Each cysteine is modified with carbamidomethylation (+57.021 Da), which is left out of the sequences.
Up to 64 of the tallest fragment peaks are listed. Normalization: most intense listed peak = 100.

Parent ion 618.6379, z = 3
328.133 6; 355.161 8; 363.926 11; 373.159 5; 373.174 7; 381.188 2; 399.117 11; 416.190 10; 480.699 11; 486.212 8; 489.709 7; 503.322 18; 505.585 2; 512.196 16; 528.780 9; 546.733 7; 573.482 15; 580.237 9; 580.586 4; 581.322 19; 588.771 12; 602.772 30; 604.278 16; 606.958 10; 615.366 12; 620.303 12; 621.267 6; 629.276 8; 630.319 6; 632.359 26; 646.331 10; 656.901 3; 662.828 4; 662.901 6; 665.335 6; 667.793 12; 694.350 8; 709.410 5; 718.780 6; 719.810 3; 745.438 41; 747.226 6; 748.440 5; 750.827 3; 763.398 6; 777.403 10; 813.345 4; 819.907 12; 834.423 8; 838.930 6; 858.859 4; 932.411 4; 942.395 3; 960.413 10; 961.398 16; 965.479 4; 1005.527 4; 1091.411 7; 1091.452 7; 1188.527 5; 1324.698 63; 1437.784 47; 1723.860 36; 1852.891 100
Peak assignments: y11 (1324.698), y12 (1437.784), y7 (745.438), b10-H2O++ (602.772), y6 (632.359), y10++ (581.322), y5 (503.322), b5-H2O (512.196), b8-NH3 (961.398), b11-NH3++ (667.793), b4-H2O (399.117), b8-H2O++ (480.699), b8-H2O (960.413), b7-H2O++ (416.190), y14++ (834.423), b9-H2O (1091.452), b8++ (489.709), internal ESGV (373.174), y9 (1005.527), b12++ (719.810)
ID: EGN[+0.9840]DLYREMIESGVIK 0.80; anything else 0.20

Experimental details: Protein cleavage by trypsin. The measurements were made on Q Exactive.